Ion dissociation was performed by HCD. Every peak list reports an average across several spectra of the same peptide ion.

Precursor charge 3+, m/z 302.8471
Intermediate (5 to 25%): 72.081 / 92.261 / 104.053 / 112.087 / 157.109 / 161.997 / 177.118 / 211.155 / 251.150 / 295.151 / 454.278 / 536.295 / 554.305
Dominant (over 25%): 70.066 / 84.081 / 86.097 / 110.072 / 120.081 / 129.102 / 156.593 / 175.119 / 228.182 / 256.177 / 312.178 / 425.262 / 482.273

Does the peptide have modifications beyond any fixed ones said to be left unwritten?
No, none to report.

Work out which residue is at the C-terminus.
Arginine, written R.

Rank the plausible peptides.
RVPELHR, probability 0.99

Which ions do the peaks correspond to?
{"70.066": "imm P", "72.081": "imm V", "86.097": "imm L/I", "110.072": "imm H", "112.087": "imm R-NH3", "120.081": "b2-NH3++", "156.593": "y2++", "157.109": "y1-H2O+", "175.119": "y1+", "177.118": "b3++", "228.182": "a2+", "251.150": "internal LH", "256.177": "b2+", "295.151": "y2-NH3+", "312.178": "y2+", "425.262": "y3+", "454.278": "a4+", "482.273": "b4+", "536.295": "y4-H2O+", "554.305": "y4+"}